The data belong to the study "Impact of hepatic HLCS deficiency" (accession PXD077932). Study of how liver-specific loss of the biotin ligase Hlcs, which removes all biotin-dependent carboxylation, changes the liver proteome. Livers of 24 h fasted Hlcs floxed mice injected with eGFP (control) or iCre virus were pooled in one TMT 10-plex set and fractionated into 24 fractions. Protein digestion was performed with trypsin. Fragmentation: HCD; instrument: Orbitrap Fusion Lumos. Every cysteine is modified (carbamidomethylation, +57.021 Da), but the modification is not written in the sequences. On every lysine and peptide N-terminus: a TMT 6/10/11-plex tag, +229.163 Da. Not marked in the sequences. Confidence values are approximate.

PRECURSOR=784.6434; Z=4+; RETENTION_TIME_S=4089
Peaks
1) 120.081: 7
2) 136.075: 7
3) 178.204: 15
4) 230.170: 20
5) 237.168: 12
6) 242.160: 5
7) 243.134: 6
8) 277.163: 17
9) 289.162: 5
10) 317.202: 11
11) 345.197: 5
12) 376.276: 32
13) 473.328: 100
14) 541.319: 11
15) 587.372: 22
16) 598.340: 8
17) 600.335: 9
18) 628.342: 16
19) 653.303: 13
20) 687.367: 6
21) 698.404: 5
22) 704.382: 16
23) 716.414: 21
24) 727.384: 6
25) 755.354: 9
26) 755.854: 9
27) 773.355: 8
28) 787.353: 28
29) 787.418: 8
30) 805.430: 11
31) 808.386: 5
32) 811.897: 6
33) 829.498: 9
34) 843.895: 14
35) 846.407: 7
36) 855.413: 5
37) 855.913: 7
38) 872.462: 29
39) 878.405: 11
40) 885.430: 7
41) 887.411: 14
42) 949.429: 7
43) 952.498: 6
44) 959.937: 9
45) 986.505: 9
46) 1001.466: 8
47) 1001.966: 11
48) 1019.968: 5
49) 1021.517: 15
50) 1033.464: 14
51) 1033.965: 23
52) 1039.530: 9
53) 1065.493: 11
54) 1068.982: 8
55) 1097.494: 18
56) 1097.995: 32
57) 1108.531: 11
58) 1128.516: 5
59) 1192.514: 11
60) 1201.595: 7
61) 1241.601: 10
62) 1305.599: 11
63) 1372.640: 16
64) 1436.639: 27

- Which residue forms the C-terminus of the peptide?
  K (lysine).

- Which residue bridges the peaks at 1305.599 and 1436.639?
  Taking the difference yields 131.040, in agreement with methionine (M), residue mass 131.040.

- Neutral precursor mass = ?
  With 1.00728 as the proton mass, (m/z − 1.00728) × 4 = 3134.544 Da.

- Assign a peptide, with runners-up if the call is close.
  1) SPWSM[Oxidation]DENLMHISYEAGILENPK	99%

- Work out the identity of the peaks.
  Imm-Y 136.075
tag ion 230.170
y2^2 237.168
int(LE) 243.134
b1 317.202
y1 376.276
y2 473.328
y3 587.372
b3 600.335
b4 687.367
y4-H2O 698.404
y4 716.414
b11^2 787.353
y5 829.498
b12^2 843.895
b13-H2O^2 878.405
b6-CH4SO 885.430
b13^2 887.411
b6 949.429
b14-H2O^2 959.937
b15^2 1033.464
b15^2 M+1 1033.965
b16^2 1068.982
b17^2 1097.494
b17^2 M+1 1097.995
b8-CH4SO 1128.516
b8 1192.514
b9-CH4SO 1241.601
b9 1305.599
b10-CH4SO 1372.640
b10 1436.639
Looks chimeric with: DPVYTFSISQNPFPIENR, 3+, precursor 785.07. Ions: y2 289.162, b3 541.319, y5 628.342, b4 704.382, b5 805.430, y7 872.462, b6 952.498, y8 986.505, b7 1039.530, y10 1201.595